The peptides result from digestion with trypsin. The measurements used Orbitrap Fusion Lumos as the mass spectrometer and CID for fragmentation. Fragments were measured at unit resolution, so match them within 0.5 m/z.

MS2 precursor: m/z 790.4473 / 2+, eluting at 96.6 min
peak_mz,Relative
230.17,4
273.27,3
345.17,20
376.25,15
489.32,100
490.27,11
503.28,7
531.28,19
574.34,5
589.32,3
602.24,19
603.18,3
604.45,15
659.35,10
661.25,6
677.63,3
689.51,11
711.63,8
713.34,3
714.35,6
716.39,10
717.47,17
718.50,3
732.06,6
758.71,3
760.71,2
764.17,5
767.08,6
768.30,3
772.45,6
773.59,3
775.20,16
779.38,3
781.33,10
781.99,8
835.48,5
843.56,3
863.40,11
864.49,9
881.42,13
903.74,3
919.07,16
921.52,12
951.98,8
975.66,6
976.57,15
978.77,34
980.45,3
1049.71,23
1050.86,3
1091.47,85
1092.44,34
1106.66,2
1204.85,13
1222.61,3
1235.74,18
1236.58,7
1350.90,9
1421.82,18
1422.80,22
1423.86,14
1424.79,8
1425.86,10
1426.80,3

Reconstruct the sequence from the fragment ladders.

A neutral mass of 1578.880 Da follows from the precursor at m/z 790.4473 with charge 2+.

The y ions, taken from the C-terminus, build up from water plus a proton (19.018):
y1 376.25: +357.23 = K(+229.16)
y2 489.32: +113.07 = L/I
y3 604.45: +115.13 = D
y4 717.47: +113.02 = L/I
y5 864.49: +147.02 = F
y6 921.52: +57.03 = G
y7 978.77: +57.25 = G
y8 1049.71: +70.94 = A
y9 1235.74: +186.03 = W
End of the y ladder to MH+: 344.15 = D with the terminal +229.16

Take a proton (1.007) as the start and read the b series from the N-terminus:
b1 345.17: +344.16 = D with the terminal +229.16
b2 531.28: +186.11 = W
b3 602.24: +70.96 = A
b4 659.35: +57.11 = G
b5 716.39: +57.04 = G
b6 863.40: +147.01 = F
b7 976.57: +113.17 = L/I
b8 1091.47: +114.90 = D
Whole peptide (MH+, less water) minus the last b ion: 470.41 = a mass that would fit K(+229.16) + L/I

The matched sequence, [TMT6plex]-DWAGGFLDLK[TMT6plex], has a theoretical mass of 1578.881 Da. Telling L from I takes more than these masses.

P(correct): 99%
What each peak is: 489.32 is y2; 1091.47 is b8; 978.77 is y7; 1092.44 is b8 13C; 1049.71 is y8; 345.17 is b1; 531.28 is b2; 602.24 is b3; 1235.74 is y9; 717.47 is y4; 604.45 is y3; 976.57 is b7; 376.25 is y1; 921.52 is y6; 863.40 is b6; 490.27 is y2 13C; 781.33 is p-H2O(2+); 659.35 is b4; 716.39 is b5; 864.49 is y5; 1236.58 is y9 13C; 503.28 is a2; 574.34 is a3; 835.48 is a6; 603.18 is b3 13C; 1050.86 is y8 13C; 718.50 is y4 13C